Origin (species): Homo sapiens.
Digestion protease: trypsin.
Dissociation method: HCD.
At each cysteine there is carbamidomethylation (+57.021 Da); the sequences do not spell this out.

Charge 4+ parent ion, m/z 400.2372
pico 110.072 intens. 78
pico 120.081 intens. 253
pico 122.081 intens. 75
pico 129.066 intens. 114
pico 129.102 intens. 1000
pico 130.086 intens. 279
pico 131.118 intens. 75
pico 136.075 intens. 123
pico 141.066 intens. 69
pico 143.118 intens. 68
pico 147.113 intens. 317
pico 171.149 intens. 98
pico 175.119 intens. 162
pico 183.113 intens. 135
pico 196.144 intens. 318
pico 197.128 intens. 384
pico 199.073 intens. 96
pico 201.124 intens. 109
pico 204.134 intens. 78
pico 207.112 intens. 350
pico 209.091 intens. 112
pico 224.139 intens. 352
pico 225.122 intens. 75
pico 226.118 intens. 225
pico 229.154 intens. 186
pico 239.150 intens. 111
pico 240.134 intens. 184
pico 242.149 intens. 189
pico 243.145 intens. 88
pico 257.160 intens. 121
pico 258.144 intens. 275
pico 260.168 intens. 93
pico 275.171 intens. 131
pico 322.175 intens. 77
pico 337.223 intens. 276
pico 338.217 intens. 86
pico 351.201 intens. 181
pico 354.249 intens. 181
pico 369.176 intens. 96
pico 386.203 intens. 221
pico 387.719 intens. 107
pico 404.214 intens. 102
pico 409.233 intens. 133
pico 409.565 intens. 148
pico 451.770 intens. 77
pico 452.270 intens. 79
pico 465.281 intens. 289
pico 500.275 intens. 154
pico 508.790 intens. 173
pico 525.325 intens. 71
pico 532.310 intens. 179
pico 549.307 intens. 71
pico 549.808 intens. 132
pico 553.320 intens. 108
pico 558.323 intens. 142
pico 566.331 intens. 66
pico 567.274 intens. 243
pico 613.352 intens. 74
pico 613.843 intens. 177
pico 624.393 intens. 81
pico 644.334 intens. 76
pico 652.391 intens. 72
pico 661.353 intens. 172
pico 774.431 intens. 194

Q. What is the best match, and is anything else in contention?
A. {"QLLQVNKLEKEQK": 0.99}

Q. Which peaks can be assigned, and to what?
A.
m/z 129.102: y1-H2O
m/z 130.086: y1-NH3
m/z 147.113: y1
m/z 224.139: b2-H2O
m/z 225.122: b2-NH3
m/z 242.149: b2
m/z 243.145: NK internal
m/z 257.160: y2-H2O
m/z 258.144: y2-NH3
m/z 275.171: y2
m/z 322.175: y5-H2O^2+
m/z 337.223: b3-H2O
m/z 386.203: y3-H2O
m/z 387.719: y6^2+
m/z 404.214: y3
m/z 451.770: y7^2+
m/z 452.270: y7^2+ isotope
m/z 465.281: b4-H2O
m/z 500.275: y8-NH3^2+
m/z 508.790: y8^2+
m/z 532.310: y4
m/z 549.808: y9-NH3^2+
m/z 558.323: y9^2+
m/z 613.352: y10-H2O^2+
m/z 613.843: y10-NH3^2+
m/z 644.334: y5-NH3
m/z 661.353: y5
m/z 774.431: y6

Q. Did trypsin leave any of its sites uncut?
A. Yes, 2; the enzyme did not cut after K7 and K10.